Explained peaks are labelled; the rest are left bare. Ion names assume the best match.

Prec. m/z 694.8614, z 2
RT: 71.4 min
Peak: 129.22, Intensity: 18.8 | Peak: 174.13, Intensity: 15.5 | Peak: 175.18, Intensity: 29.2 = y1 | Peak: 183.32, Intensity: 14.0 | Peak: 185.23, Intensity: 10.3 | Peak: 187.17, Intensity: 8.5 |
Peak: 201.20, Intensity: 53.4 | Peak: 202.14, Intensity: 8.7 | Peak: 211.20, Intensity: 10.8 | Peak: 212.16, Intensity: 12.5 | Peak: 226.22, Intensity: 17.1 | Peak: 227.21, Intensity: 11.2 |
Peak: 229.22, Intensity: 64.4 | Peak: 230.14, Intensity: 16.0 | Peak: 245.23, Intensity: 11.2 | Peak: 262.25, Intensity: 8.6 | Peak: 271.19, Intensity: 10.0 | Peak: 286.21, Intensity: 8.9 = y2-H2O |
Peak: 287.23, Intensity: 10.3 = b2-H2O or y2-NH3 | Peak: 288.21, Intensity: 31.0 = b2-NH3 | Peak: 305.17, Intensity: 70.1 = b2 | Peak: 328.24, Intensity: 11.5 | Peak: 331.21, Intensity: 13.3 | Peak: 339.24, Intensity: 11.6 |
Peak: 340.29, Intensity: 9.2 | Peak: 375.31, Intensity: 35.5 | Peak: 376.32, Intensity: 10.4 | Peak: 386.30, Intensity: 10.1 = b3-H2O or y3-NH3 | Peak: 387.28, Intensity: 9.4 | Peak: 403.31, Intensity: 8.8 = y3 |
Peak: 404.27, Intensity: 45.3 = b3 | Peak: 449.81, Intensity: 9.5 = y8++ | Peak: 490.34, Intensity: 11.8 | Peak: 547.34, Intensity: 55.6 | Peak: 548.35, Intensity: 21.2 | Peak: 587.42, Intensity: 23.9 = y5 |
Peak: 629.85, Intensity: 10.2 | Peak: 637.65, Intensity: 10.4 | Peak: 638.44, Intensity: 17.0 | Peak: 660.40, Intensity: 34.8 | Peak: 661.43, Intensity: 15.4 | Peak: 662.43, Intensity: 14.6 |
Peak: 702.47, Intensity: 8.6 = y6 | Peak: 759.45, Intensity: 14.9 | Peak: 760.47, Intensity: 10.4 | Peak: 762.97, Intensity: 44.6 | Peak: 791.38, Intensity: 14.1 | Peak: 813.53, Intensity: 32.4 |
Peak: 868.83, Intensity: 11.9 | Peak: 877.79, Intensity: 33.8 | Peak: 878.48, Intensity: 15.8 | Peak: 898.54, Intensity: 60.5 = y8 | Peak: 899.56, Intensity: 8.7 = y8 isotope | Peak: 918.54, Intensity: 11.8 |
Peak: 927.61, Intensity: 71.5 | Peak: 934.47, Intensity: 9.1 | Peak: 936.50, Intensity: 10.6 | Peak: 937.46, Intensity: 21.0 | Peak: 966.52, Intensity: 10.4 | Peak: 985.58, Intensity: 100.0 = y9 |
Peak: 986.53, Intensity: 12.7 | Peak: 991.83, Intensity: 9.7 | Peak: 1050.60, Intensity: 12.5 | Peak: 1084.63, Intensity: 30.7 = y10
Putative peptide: NW[Trp->Kynurenin]VSPVDAIVER [90%]
Molecular formula: C61H97N17O20; Explained intensity: 33%; Bond coverage: 7 of 11; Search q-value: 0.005; Precursor neutral mass: 1387.708 Da

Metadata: Sample conditions: organism: Salmonella enterica serovar Typhimurium; material: cells; medium: M9CA medium with glucose. Peptides were generated by digestion with trypsin. Analysis was carried out on Orbitrap Fusion Lumos. Fragment masses are of low resolution, good to about 0.5 m/z.